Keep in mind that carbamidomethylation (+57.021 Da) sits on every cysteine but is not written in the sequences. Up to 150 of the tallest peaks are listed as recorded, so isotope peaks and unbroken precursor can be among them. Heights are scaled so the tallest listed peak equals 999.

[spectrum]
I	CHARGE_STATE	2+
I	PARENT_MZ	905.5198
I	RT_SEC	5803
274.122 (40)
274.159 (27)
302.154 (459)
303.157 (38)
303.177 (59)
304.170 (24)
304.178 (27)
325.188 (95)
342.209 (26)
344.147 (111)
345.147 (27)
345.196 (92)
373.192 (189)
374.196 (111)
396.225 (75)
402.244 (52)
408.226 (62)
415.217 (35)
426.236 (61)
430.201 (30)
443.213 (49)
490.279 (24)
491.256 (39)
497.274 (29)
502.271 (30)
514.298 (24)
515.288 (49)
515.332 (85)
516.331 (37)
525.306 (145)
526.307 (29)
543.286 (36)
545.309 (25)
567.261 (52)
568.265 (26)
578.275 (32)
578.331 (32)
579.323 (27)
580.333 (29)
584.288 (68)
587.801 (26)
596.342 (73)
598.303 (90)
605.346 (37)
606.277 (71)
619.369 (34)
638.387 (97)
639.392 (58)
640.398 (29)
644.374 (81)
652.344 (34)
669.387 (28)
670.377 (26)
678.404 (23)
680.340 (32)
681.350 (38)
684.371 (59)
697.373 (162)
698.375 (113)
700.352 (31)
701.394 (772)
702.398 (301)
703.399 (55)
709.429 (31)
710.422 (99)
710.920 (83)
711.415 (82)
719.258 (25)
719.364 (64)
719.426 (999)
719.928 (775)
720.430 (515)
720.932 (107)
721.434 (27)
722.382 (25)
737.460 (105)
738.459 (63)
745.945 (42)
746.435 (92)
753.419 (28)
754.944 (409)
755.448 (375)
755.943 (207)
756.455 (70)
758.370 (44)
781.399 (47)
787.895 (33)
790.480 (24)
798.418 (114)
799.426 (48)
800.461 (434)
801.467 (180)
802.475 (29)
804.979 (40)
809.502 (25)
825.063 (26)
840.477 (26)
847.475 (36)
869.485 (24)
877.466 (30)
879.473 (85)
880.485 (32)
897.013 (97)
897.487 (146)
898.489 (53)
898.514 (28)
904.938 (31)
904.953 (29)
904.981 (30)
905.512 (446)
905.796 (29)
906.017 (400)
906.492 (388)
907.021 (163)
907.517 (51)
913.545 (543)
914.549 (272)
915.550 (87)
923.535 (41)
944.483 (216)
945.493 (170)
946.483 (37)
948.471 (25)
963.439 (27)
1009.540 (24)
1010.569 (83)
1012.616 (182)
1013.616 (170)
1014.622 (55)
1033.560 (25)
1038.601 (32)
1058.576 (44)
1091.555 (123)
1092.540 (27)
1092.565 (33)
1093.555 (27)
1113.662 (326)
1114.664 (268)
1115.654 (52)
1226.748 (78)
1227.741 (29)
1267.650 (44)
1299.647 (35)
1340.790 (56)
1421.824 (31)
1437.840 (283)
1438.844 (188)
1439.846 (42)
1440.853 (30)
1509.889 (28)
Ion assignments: [(274.159, "a3"), (302.154, "b3"), (303.157, "b3 isotope"), (303.177, "y3"), (304.178, "y3 isotope"), (325.188, "PNL internal"), (345.196, "a4"), (373.192, "b4"), (396.225, "APNL internal"), (402.244, "y4"), (426.236, "PNLT internal"), (515.332, "y5"), (516.331, "y5 isotope"), (525.306, "PNLTV internal"), (526.307, "PNLTV internal isotope"), (567.261, "b6-NH3"), (568.265, "b6-NH3 isotope"), (584.288, "b6"), (638.387, "PNLTVL internal"), (639.392, "PNLTVL internal isotope"), (640.398, "PNLTVL internal 2nd isotope"), (644.374, "y6"), (680.340, "b7-NH3"), (684.371, "y7-NH3"), (697.373, "b7"), (698.375, "b7 isotope"), (701.394, "y7"), (702.398, "y7 isotope"), (703.399, "y7 2nd isotope"), (710.422, "y14-H2O++"), (710.920, "y14-H2O++ isotope"), (711.415, "y14-H2O++ 2nd isotope"), (719.426, "y14++"), (719.928, "y14++ isotope"), (720.430, "y14++ 2nd isotope"), (720.932, "y14++ 3rd isotope"), (745.945, "y15-H2O++"), (746.435, "y15-NH3++"), (754.944, "y15++"), (755.448, "y15++ isotope"), (755.943, "y15++ 2nd isotope"), (781.399, "b8-NH3"), (798.418, "b8"), (799.426, "b8 isotope"), (800.461, "y8"), (801.467, "y8 isotope"), (802.475, "y8 2nd isotope"), (879.473, "b9-H2O"), (897.013, "precursor-NH3++"), (897.487, "b9"), (898.489, "b9 isotope"), (905.512, "precursor++"), (906.017, "precursor++ isotope"), (913.545, "y9"), (914.549, "y9 isotope"), (915.550, "y9 2nd isotope"), (1010.569, "b10"), (1012.616, "y10"), (1013.616, "y10 isotope"), (1014.622, "y10 2nd isotope"), (1113.662, "y11"), (1114.664, "y11 isotope"), (1226.748, "y12"), (1340.790, "y13"), (1437.840, "y14"), (1438.844, "y14 isotope"), (1439.846, "y14 2nd isotope"), (1440.853, "y14 3rd isotope")]
Putative peptide: MAVAPNLTVLVGELVGAR, probability 0.99
Molecular formula: C80H140N22O23S; Calculated monoisotopic mass: 1809.0182 Da; Mass error: +3.8 ppm; Intensity explained: 75%; Cleavages seen: 13 of 17; Order taken from the database: M1-V3, G16-R18

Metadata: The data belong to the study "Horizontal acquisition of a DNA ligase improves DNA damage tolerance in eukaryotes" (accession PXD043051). The sample under study is from Adineta vaga. The sample: material: whole animal soluble protein extract. Cleavage enzyme: trypsin. The experiment used timsTOF Pro as its mass spectrometer.